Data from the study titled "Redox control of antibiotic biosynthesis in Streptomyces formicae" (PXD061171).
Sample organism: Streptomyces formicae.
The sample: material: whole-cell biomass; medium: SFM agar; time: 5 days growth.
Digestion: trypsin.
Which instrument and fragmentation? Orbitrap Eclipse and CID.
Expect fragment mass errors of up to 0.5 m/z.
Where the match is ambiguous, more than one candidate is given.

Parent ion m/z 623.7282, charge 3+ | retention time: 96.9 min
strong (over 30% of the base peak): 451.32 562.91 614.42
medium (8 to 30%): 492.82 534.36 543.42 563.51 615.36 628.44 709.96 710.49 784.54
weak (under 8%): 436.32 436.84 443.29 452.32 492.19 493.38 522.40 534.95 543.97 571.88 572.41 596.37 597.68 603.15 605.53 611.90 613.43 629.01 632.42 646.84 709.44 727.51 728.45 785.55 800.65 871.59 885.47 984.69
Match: [TMTpro]-ITLPAALTGIYK[TMTpro] (firm, 99%)
Precursor error: -0.2 ppm
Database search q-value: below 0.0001
Neutral mass: 1868.163 Da
Interpreted peaks: 436.32 (b6++); 451.32 (y1+); 452.32 (y1+ isotope); 492.82 (b7++); 534.36 (b8-H2O++); 543.42 (b8++); 562.91 (b9-H2O++); 571.88 (b9++); 614.42 (y2+); 615.36 (y2+ isotope); 628.44 (b10++); 709.96 (b11++); 727.51 (y3+); 728.45 (y3+ isotope); 784.54 (y4+); 785.55 (y4+ isotope); 871.59 (b6+); 984.69 (b7+)